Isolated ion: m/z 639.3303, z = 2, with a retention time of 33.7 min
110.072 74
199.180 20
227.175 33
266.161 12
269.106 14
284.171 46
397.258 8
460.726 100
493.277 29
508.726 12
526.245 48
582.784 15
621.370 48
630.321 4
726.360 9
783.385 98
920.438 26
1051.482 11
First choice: ILMHGGGAHTAGR - good, 90%
Chemical formula: C53H88N20O15S
Monoisotopic mass: 1276.6459 Da
Precursor error: +0.1 ppm
Matched intensity: 75%
Cleavages seen: 5 of 12
Source protein: Glycosyl transferase (PP_3997, Q88FT5)
Position in protein: 122-134
Species: Pseudomonas putida
Order taken from the database: G6-R13
Assignments: [(110.072, "immonium H"), (199.180, "a2"), (227.175, "b2"), (269.106, "int(MH)"), (460.726, "y10^2+"), (526.245, "y11^2+"), (582.784, "y12^2+"), (630.321, "prec-H2O^2+"), (726.360, "y8"), (783.385, "y9"), (920.438, "y10"), (1051.482, "y11")]

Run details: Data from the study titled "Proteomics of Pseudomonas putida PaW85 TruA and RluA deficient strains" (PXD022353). Sample source (organism): Pseudomonas putida KT2440. Conditions of this sample: strain: PaW85 (KT2440 isogenic); material: whole cells; genotype: wild type; medium: M9 glucose + casamino acids; time: mid-log phase. Proteins were cut into peptides with trypsin. Which instrument? LTQ Orbitrap XL.